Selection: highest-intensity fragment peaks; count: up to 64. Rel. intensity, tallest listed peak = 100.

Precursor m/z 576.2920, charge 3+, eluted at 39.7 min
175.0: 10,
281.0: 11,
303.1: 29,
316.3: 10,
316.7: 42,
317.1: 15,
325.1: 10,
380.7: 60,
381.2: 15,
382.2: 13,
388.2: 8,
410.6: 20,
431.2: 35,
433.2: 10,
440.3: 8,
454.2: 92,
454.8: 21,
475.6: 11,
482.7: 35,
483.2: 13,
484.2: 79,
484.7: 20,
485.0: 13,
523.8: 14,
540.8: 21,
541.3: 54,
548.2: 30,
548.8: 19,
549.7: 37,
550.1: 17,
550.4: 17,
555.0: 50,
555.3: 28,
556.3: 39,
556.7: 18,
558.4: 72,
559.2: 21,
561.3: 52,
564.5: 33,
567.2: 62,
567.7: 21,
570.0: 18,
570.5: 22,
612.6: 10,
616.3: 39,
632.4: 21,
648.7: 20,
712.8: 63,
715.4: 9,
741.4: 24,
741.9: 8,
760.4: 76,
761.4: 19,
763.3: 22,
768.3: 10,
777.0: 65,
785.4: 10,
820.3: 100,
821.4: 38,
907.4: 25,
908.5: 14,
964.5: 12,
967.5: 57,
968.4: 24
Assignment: (+304.21)-GAQAQFGM(+15.99)GQQGAR - almost certain, 99%
Theoretical neutral mass: 1725.8541 Da
Explained intensity: 55%
Bonds covered: 12 of 13
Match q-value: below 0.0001
Protein's organism: Streptomyces formicae
Observed mass: 1725.854 Da
Order taken from the database: G1-A2
Fragment matches:
175.0: 10 y1,
281.0: 11 ?,
303.1: 29 y3,
316.3: 10 ?,
316.7: 42 ?,
317.1: 15 ?,
325.1: 10 ?,
380.7: 60 ?,
381.2: 15 ?,
382.2: 13 ?,
388.2: 8 ?,
410.6: 20 y8²⁺,
431.2: 35 y4,
433.2: 10 b2,
440.3: 8 ?,
454.2: 92 ?,
454.8: 21 ?,
475.6: 11 ?,
482.7: 35 b7²⁺,
483.2: 13 ?,
484.2: 79 y9²⁺,
484.7: 20 ?,
485.0: 13 ?,
523.8: 14 ?,
540.8: 21 ?,
541.3: 54 y5-H2O,
548.2: 30 y10²⁺,
548.8: 19 ?,
549.7: 37 ?,
550.1: 17 ?,
550.4: 17 ?,
555.0: 50 ?,
555.3: 28 ?,
556.3: 39 b8²⁺,
556.7: 18 ?,
558.4: 72 ?,
559.2: 21 y5,
561.3: 52 b3,
564.5: 33 ?,
567.2: 62 ?,
567.7: 21 ?,
570.0: 18 ?,
570.5: 22 prec-H2O³⁺,
612.6: 10 ?,
616.3: 39 y6,
632.4: 21 b4,
648.7: 20 ?,
712.8: 63 b11²⁺,
715.4: 9 ?,
741.4: 24 b12²⁺,
741.9: 8 ?,
760.4: 76 b5,
761.4: 19 b5 iso1,
763.3: 22 y7,
768.3: 10 ?,
777.0: 65 b13²⁺,
785.4: 10 ?,
820.3: 100 y8,
821.4: 38 y8 iso1,
907.4: 25 b6,
908.5: 14 b6 iso1,
964.5: 12 b7,
967.5: 57 y9,
968.4: 24 y9 iso1

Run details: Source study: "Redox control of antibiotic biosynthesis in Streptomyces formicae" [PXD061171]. Species sampled: Streptomyces formicae. Conditions of this sample: material: whole-cell biomass; medium: SFM agar; time: 5 days growth. Protease: trypsin. Instrument: Orbitrap Eclipse, CID. The fragment scans are low resolution (about ±0.5 m/z).